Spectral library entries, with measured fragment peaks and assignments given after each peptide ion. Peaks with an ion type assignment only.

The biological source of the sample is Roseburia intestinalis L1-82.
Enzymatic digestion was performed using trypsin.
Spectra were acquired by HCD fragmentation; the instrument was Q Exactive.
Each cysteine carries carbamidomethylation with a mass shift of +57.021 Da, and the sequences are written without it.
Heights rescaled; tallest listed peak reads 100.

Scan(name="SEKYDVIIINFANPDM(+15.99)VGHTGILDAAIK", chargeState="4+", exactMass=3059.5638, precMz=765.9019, productMz=np.array([212.103, 213.087, 217.082, 219.113, 227.175, 228.134, 229.118, 234.123, 239.113, 260.197, 262.118, 331.233, 333.155, 341.218, 360.122, 378.166, 402.271, 447.199, 459.191, 474.756, 491.250, 506.262, 508.240, 517.299, 623.267, 630.383, 661.855, 671.362, 694.343, 722.334, 745.406, 777.403, 800.485, 802.422, 807.422, 834.426, 835.419, 869.943, 901.535, 920.505, 943.479, 948.503, 1000.498, 1038.595, 1061.590, 1095.618, 1175.634, 1194.689, 1489.801, 1553.806]), relInt=np.array([6.9, 8.1, 7.5, 8.3, 14.5, 25.6, 8.3, 21.5, 8.4, 22.8, 24.2, 10.0, 17.7, 7.2, 13.9, 6.6, 31.2, 7.5, 6.2, 7.4, 6.6, 10.2, 7.4, 11.5, 15.7, 9.2, 9.6, 6.0, 8.8, 44.9, 25.6, 53.1, 12.0, 8.9, 9.9, 24.2, 100.0, 16.9, 17.8, 6.7, 11.5, 66.3, 11.9, 11.0, 9.4, 25.1, 13.7, 10.4, 6.3, 6.3]), label=["int. NP", "int. PD", "b2+", "int. FA", "int. II", "int. IN", "int. LD", "int. NF-CO", "int. HT", "y2+", "int. NF", "y3+", "int. NFA", "int. IIN", "int. PDM(+15.99)", "int. YDV", "y4+", "int. NFAN", "int. PDM(+15.99)V", "b8++", "int. YDVI", "int. KYDV", "b4+", "y5+", "b5+", "y6+", "b11++", "y13++", "a6+", "b6+", "y15-CH4SO++", "y15++", "y8+", "y16-CH4SO++", "a7+", "y16++", "b7+", "y17++", "y9+", "a8+", "y18++", "b8+", "y19++", "y10+", "b9+", "y11+", "b10+", "y12+", "y15-CH4SO+", "y15+"])
Chance of being right: 0.99

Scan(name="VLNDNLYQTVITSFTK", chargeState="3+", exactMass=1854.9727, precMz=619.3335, productMz=np.array([129.102, 130.086, 136.076, 147.113, 173.128, 185.165, 187.144, 197.128, 200.139, 201.123, 207.113, 213.160, 215.139, 228.134, 230.077, 230.150, 235.107, 248.160, 292.129, 318.145, 327.202, 336.155, 343.161, 344.120, 395.229, 457.204, 482.261, 539.245, 556.273, 583.309, 652.328, 669.357, 696.392, 795.461, 896.508, 1006.557, 1024.568, 1043.517, 1169.622]), relInt=np.array([18.7, 6.3, 100.0, 15.1, 14.6, 55.1, 7.0, 16.2, 5.8, 12.1, 13.6, 23.3, 19.3, 9.4, 26.8, 7.5, 8.3, 30.5, 8.3, 7.0, 6.0, 6.3, 11.6, 18.9, 16.3, 18.8, 22.9, 5.9, 12.7, 44.6, 11.5, 20.5, 64.6, 17.7, 28.3, 7.2, 9.8, 5.8, 7.6]), label=["y1-H2O+", "y1-NH3+", "imm. Y", "y1+", "int. TV-CO", "a2+", "int. IT-CO", "int. IT-H2O", "int. LN-CO", "int. TV", "int. SF-CO", "b2+", "int. IT", "int. LN", "int. ND", "y2-H2O+", "int. SF", "y2+", "int. YQ", "int. TSF-H2O", "b3+", "int. TSF", "int. LND", "int. NDN", "y3+", "int. LNDN", "y4+", "b5-NH3+", "b5+", "y5+", "b6-NH3+", "b6+", "y6+", "y7+", "y8+", "y9-H2O+", "y9+", "b9-H2O+", "y10-H2O+"])
Chance of being right: 0.99

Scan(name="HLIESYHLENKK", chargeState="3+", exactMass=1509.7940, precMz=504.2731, productMz=np.array([110.071, 129.102, 130.086, 136.076, 147.113, 199.180, 215.139, 223.155, 227.175, 243.133, 243.145, 251.150, 275.207, 346.223, 364.234, 384.722, 389.249, 440.719, 493.274, 509.769, 518.293, 562.295, 565.283, 580.308, 630.832, 631.375, 715.374, 725.360, 743.370, 768.435, 1018.529, 1147.565]), relInt=np.array([100.0, 32.0, 15.0, 13.6, 15.8, 8.3, 4.6, 26.7, 3.3, 4.7, 2.6, 25.4, 3.2, 4.0, 3.6, 6.2, 1.5, 6.6, 3.0, 1.7, 3.8, 1.3, 1.3, 4.8, 3.3, 4.5, 1.1, 2.9, 7.6, 3.1, 1.7, 1.3]), label=["imm. H", "y1-H2O+", "y1-NH3+", "imm. Y", "y1+", "int. LI-CO", "int. IE-CO", "a2+", "int. LI", "int. IE", "int. NK", "b2+", "y2+", "b3-H2O+", "b3+", "y6++", "y3+", "b7++", "b4+", "y8++", "y4+", "b5-H2O+", "y9-H2O++", "b5+", "y10++", "y5+", "a6+", "b6-H2O+", "b6+", "y6+", "y8+", "y9+"])
Chance of being right: 0.99

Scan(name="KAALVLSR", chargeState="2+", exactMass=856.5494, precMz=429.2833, productMz=np.array([60.045, 72.081, 84.081, 86.097, 101.108, 112.087, 158.092, 175.119, 182.129, 183.113, 200.139, 245.124, 253.166, 254.149, 256.165, 262.150, 271.176, 284.196, 355.233, 356.265, 358.208, 375.234, 384.260, 420.769, 474.303, 587.387, 658.424, 729.460]), relInt=np.array([2.2, 9.1, 100.0, 12.2, 8.9, 1.6, 1.6, 7.0, 2.8, 5.6, 4.6, 2.3, 1.8, 3.3, 2.1, 2.1, 1.7, 2.2, 1.4, 1.0, 1.9, 6.0, 1.4, 5.3, 10.9, 8.3, 20.7, 22.8]), label=["imm. S", "imm. V", "imm. K-NH3", "imm. L/I", "a1+", "imm. R-NH3", "y1-NH3+", "y1+", "b2-H2O+", "b2-NH3+", "b2+", "y2-NH3+", "b3-H2O+", "b3-NH3+", "int. AAL", "y2+", "b3+", "int. ALV", "int. AALV", "a4+", "y3-NH3+", "y3+", "b4+", "parent-NH3++", "y4+", "y5+", "y6+", "y7+"])
Chance of being right: 0.99

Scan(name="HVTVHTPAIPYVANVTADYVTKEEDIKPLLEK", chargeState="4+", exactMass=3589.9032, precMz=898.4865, productMz=np.array([259.092, 261.123, 282.181, 285.156, 338.182, 360.191, 389.239, 413.222, 422.227, 431.230, 437.250, 439.230, 453.271, 469.764, 478.769, 527.296, 545.271, 574.310, 599.376, 608.827, 644.337, 657.346, 675.356, 693.879, 727.470, 750.902, 840.553, 843.446, 852.975, 879.134, 879.468, 928.537, 938.520, 956.530, 996.530, 1046.065, 1084.623, 1103.085, 1138.606, 1188.137, 1213.666, 1318.197, 1442.811]), relInt=np.array([13.0, 65.7, 10.6, 10.1, 40.9, 41.0, 10.5, 30.7, 100.0, 16.2, 11.4, 10.2, 9.8, 13.7, 60.2, 24.9, 15.3, 18.6, 77.0, 19.9, 13.5, 20.1, 46.9, 11.0, 16.9, 11.2, 21.8, 23.3, 9.7, 11.6, 33.4, 13.3, 16.5, 84.5, 41.5, 12.8, 10.4, 20.1, 35.9, 16.7, 16.0, 42.2, 18.9]), label=["int. EE", "int. PY", "int. PAI", "int. VAN", "b3+", "int. PYV", "y3+", "b8-H2O++", "b8++", "int. PYVA", "b4+", "int. TVHT", "int. PLLE", "b9-H2O++", "b9++", "b10++", "int. PYVAN", "b5+", "y5+", "b11++", "int. PYVANV", "b6-H2O+", "b6+", "b13++", "y6+", "b14++", "y7+", "b8+", "y14++", "y23+++", "y23+++ iso1", "a9+", "b9-H2O+", "b9+", "y17++", "y18++", "y9+", "y19++", "y20++", "y21++", "y10+", "y23++", "y12+"])
Chance of being right: 0.99